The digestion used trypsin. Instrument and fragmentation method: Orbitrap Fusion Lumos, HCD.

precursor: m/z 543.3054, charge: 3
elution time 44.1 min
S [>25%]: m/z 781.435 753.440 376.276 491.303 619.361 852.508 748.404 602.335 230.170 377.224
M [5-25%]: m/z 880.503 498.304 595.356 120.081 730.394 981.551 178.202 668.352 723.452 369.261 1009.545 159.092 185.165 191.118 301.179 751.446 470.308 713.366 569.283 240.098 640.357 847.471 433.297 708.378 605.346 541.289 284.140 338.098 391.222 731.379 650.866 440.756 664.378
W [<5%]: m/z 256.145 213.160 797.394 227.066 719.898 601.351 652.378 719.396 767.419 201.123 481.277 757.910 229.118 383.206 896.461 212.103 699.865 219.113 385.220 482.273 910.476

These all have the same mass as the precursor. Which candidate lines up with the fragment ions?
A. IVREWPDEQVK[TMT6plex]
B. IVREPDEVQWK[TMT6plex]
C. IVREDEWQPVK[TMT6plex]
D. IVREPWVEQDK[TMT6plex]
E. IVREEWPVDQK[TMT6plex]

(D)
Looking at matched b and y ions, we get 10 for A, 7 for B, 6 for C, 16 for D and 9 for E.

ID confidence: very strong
Peak assignments: 376.276 -> y1+, 491.303 -> y2+, 619.361 -> y3+, 748.404 -> y4+, 847.471 -> y5+, 708.378 -> y9++, 757.910 -> y10++, 213.160 -> b2+, 369.261 -> b3+, 498.304 -> b4+, 595.356 -> b5+, 781.435 -> b6+, 391.222 -> b6++, 880.503 -> b7+, 440.756 -> b7++, 1009.545 -> b8+, 601.351 -> y3-H2O+, 602.335 -> y3-NH3+, 301.179 -> y3-H2O++, 730.394 -> y4-H2O+, 731.379 -> y4-NH3+, 699.865 -> y9-NH3++, 481.277 -> b4-NH3+, 185.165 -> a2+, 470.308 -> a4+, 753.440 -> a6+, 852.508 -> a7+, 981.551 -> a8+, 201.123 -> VE-CO internal, 229.118 -> VE internal, 256.145 -> PW-CO internal, 284.140 -> PW internal, 383.206 -> REP internal, 385.220 -> VRE internal, 482.273 -> VREP internal, 569.283 -> REPW internal, 159.092 -> Imm-W, 230.170 -> whole tag